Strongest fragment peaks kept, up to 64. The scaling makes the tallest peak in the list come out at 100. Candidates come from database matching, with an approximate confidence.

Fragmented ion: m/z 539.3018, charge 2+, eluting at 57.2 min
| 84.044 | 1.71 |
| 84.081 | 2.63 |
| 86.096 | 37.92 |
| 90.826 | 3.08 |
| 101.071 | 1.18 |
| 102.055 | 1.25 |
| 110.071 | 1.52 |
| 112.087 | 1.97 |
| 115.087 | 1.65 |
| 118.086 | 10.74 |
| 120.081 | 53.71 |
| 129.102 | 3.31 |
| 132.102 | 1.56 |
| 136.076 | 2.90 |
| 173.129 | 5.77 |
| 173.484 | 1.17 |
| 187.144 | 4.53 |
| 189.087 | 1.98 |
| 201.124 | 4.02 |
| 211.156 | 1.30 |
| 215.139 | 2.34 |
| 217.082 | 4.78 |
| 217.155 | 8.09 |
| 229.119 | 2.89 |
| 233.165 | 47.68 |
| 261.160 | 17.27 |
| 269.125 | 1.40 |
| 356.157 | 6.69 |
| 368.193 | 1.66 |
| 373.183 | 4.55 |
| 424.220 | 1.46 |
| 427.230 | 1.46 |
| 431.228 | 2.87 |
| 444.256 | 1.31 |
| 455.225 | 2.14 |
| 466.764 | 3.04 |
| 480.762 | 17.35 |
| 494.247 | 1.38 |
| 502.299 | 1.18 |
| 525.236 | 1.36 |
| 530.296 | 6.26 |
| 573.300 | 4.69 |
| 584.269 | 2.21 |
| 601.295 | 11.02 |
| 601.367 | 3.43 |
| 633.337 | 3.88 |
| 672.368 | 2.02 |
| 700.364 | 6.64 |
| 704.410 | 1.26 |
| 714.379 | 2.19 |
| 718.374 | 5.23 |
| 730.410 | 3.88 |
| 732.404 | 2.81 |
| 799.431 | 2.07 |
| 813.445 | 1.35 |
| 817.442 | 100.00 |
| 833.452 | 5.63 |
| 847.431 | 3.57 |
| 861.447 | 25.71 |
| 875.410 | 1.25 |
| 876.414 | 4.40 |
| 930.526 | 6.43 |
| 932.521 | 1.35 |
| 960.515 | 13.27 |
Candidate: FISERVEVV
Probability: 99%
Molecular formula: C49H80N12O15
Precursor mass error: +2.3 ppm
Bond coverage: 8 of 8
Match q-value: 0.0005
Source protein: GPI-anchor transamidase component PIGU (PIGU, Q9H490)
Fragment annotation:
| 84.044 | 1.71 | "Imm-E-H2O"
| 84.081 | 2.63 | "unknown"
| 86.096 | 37.92 | "Imm-L/I"
| 90.826 | 3.08 | "unknown"
| 101.071 | 1.18 | "unknown"
| 102.055 | 1.25 | "Imm-E"
| 110.071 | 1.52 | "unknown"
| 112.087 | 1.97 | "Imm-R-NH3"
| 115.087 | 1.65 | "unknown"
| 118.086 | 10.74 | "y1"
| 120.081 | 53.71 | "Imm-F"
| 129.102 | 3.31 | "unknown"
| 132.102 | 1.56 | "unknown"
| 136.076 | 2.90 | "unknown"
| 173.129 | 5.77 | "int IS-CO"
| 173.484 | 1.17 | "unknown"
| 187.144 | 4.53 | "unknown"
| 189.087 | 1.98 | "int SE-CO"
| 201.124 | 4.02 | "int IS"
| 211.156 | 1.30 | "unknown"
| 215.139 | 2.34 | "unknown"
| 217.082 | 4.78 | "int SE"
| 217.155 | 8.09 | "y2"
| 229.119 | 2.89 | "int VE"
| 233.165 | 47.68 | "a2"
| 261.160 | 17.27 | "b2"
| 269.125 | 1.40 | "unknown"
| 356.157 | 6.69 | "unknown"
| 368.193 | 1.66 | "unknown"
| 373.183 | 4.55 | "int SER"
| 424.220 | 1.46 | "unknown"
| 427.230 | 1.46 | "unknown"
| 431.228 | 2.87 | "b7++"
| 444.256 | 1.31 | "unknown"
| 455.225 | 2.14 | "unknown"
| 466.764 | 3.04 | "unknown"
| 480.762 | 17.35 | "b8++"
| 494.247 | 1.38 | "unknown"
| 502.299 | 1.18 | "unknown"
| 525.236 | 1.36 | "unknown"
| 530.296 | 6.26 | "precursor-H2O++"
| 573.300 | 4.69 | "unknown"
| 584.269 | 2.21 | "unknown"
| 601.295 | 11.02 | "unknown"
| 601.367 | 3.43 | "y5"
| 633.337 | 3.88 | "b5"
| 672.368 | 2.02 | "unknown"
| 700.364 | 6.64 | "unknown"
| 704.410 | 1.26 | "a6"
| 714.379 | 2.19 | "unknown"
| 718.374 | 5.23 | "unknown"
| 730.410 | 3.88 | "y6"
| 732.404 | 2.81 | "b6"
| 799.431 | 2.07 | "y7-H2O"
| 813.445 | 1.35 | "unknown"
| 817.442 | 100.00 | "y7"
| 833.452 | 5.63 | "a7"
| 847.431 | 3.57 | "unknown"
| 861.447 | 25.71 | "b7"
| 875.410 | 1.25 | "unknown"
| 876.414 | 4.40 | "unknown"
| 930.526 | 6.43 | "y8"
| 932.521 | 1.35 | "a8"
| 960.515 | 13.27 | "b8"

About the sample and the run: The specimen is from Homo sapiens. Sample conditions: run type: fraction series; strain: SK-N-MC expressing HLA-A*02:01; material: cells; health: Ewing sarcoma; treatment: interferon gamma; dose: 100 IU/mL; time: 24 h; extract: HLA class I peptides (bb7.2 immunoprecipitation); fraction: 9. No protease was added before measurement. Spectra from Orbitrap Fusion, fragmentation method HCD.